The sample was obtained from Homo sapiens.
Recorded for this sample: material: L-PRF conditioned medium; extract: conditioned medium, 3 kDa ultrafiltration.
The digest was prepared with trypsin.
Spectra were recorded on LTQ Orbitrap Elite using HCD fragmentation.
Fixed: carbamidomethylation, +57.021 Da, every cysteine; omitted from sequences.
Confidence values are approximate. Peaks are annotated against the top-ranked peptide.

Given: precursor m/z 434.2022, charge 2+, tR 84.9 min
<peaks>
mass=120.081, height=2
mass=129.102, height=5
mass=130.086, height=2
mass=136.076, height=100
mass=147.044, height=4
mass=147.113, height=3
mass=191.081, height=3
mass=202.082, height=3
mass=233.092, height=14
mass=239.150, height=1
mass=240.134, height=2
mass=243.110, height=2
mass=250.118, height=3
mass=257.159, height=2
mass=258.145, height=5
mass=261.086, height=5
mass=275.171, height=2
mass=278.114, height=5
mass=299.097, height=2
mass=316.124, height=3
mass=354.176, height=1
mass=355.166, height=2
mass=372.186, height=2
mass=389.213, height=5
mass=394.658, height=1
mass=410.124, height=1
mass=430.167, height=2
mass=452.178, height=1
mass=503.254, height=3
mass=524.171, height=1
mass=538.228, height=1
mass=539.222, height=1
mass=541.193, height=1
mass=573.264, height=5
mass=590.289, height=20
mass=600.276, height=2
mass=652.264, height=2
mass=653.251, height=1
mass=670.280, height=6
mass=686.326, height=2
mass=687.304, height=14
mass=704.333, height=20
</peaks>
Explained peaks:
m/z 147.11: y1 +K
m/z 275.17: y2 +Q
m/z 389.21: y3 +N
m/z 503.25: y4 +N
m/z 590.29: y5 +S
m/z 704.33: y6 +N
m/z 278.11: b2 +YN
m/z 129.10: y1-H2O
m/z 130.09: y1-NH3
m/z 257.16: y2-H2O
m/z 258.15: y2-NH3
m/z 372.19: y3-NH3
m/z 573.26: y5-NH3
m/z 686.33: y6-H2O
m/z 687.30: y6-NH3
m/z 261.09: b2-NH3
m/z 250.12: a2
m/z 202.08: int(NS)
m/z 243.11: int(NQ)
m/z 316.12: int(NSN)
m/z 430.17: int(NSNN)
m/z 136.08: Y immonium
Peptide candidates:
1. YNSNNQK (99%)
Mods: none
Molecular formula: C35H54N12O14
Calculated monoisotopic mass: 866.3882 Da
Error: +1.8 ppm
Matched intensity: 81%
Protein: Fibrinogen gamma chain (FGG, P02679)
Protein positions: 140-146
Taxon: Homo sapiens
Measured neutral mass: 866.390 Da